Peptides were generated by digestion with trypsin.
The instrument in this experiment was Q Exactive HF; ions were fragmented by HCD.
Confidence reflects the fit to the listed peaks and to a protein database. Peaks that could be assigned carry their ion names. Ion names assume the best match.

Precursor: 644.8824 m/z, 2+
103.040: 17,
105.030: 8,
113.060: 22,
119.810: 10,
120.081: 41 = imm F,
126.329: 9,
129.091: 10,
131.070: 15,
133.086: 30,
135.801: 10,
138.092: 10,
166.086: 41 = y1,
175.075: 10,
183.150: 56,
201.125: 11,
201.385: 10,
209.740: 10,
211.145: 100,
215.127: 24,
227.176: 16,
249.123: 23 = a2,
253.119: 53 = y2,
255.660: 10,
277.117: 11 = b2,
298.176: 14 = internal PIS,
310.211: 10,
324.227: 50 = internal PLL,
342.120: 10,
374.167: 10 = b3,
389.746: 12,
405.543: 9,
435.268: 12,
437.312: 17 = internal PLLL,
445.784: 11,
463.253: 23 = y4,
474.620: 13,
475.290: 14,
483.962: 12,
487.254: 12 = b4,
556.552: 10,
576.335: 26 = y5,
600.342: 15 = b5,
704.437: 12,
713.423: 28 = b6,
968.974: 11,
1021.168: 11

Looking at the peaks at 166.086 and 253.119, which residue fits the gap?
The observed gap, 87.033, agrees with the residue mass of serine (S), 87.032.

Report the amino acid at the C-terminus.
Residue: phenylalanine (F).

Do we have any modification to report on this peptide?
None.

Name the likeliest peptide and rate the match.
FEPLLLLPISF
Posterior probability: 99%

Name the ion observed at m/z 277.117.
The peak at m/z 277.117 is assigned to b2, which represents the first 2 residues (FE), charge 1+.

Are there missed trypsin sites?
No.